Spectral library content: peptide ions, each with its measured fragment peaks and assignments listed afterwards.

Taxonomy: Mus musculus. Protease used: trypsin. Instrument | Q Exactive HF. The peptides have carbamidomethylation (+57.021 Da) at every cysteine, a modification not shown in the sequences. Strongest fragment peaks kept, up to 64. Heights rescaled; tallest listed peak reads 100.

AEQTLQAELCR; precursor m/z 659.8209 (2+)
286.15 [2.3]
290.95 [2.4]
319.12 [3.6]
326.17 [2.4]
329.14 [5.6] "b3"
335.15 [4.7] "y2"
343.20 [3.4] "int. QTL"
387.14 [5.2]
390.16 [2.6]
396.22 [2.6]
412.18 [10.4] "b4-H2O"
412.19 [2.7]
430.19 [13.6] "b4"
432.25 [3.1]
437.22 [2.3]
437.65 [3.0]
445.23 [2.5] "y7²⁺"
448.23 [7.1] "y3"
472.25 [4.1]
482.73 [2.5]
507.26 [4.2]
525.26 [14.4] "b5-H2O"
541.77 [2.9]
542.77 [3.1]
543.27 [4.1] "b5"
560.28 [8.5]
560.79 [2.5]
564.77 [2.8]
565.25 [4.1]
575.27 [2.4]
577.27 [21.7] "y4"
600.82 [2.8]
605.75 [2.5]
619.81 [2.9]
620.28 [2.3]
620.78 [3.1]
629.79 [2.3]
631.39 [2.5]
632.81 [2.6]
638.25 [2.6]
641.80 [3.1]
642.80 [2.4]
648.31 [84.6] "y5"
649.70 [2.7]
650.81 [11.5] "parent-H2O²⁺"
653.33 [3.0] "b6-H2O"
688.32 [2.5]
700.40 [2.3]
742.37 [4.9] "b7"
747.38 [4.3]
758.34 [18.6] "y6-H2O"
771.43 [2.9]
776.37 [100.0] "y6"
780.88 [2.3]
801.38 [3.1]
861.47 [3.7]
870.50 [3.2]
872.40 [3.8]
889.45 [44.6] "y7"
913.48 [3.3]
990.50 [52.4] "y8"
1100.53 [25.0] "y9-H2O"
1118.56 [8.2] "y9"
1300.62 [21.1]
Estimated probability: 99%